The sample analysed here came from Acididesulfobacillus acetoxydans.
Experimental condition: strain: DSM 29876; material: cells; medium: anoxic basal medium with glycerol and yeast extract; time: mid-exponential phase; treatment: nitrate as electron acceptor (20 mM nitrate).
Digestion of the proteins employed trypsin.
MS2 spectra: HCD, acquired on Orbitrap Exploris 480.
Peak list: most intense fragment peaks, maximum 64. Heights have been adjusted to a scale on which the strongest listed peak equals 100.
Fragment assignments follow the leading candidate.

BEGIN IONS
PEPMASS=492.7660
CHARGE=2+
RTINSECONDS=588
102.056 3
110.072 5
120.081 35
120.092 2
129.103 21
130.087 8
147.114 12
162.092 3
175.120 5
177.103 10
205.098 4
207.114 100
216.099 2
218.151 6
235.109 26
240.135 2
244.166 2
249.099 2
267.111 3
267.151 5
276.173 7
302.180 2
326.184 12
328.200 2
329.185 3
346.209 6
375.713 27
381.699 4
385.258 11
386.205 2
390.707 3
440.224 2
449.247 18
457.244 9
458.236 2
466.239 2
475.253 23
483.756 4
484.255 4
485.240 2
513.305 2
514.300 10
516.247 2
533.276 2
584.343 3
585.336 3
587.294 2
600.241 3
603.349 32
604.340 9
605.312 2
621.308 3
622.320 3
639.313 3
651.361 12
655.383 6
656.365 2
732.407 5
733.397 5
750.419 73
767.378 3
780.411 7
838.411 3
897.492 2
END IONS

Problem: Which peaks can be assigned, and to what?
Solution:
147.114 y1
218.151 y2
346.209 y3
475.253 y4
603.349 y5
302.180 y5++
750.419 y6
375.713 y6++
897.492 y7
449.247 y7++
235.109 b2
639.313 b5
767.378 b6
838.411 b7
129.103 y1-H2O
130.087 y1-NH3
328.200 y3-H2O
329.185 y3-NH3
457.244 y4-H2O
585.336 y5-H2O
732.407 y6-H2O
733.397 y6-NH3
621.308 b5-H2O
207.114 a2
483.756 precursor-H2O++
484.255 precursor-NH3++
276.173 internal FK
386.205 internal KEQ
533.276 internal FKEQ
102.056 E immonium
120.081 F immonium

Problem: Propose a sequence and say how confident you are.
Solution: SFFKEQAK - firm
Probably co-isolated: GFEHEPLR (2+), giving y1 175.120, b2 205.098, y3 385.258, y4 514.300, b5 600.241, y5 651.361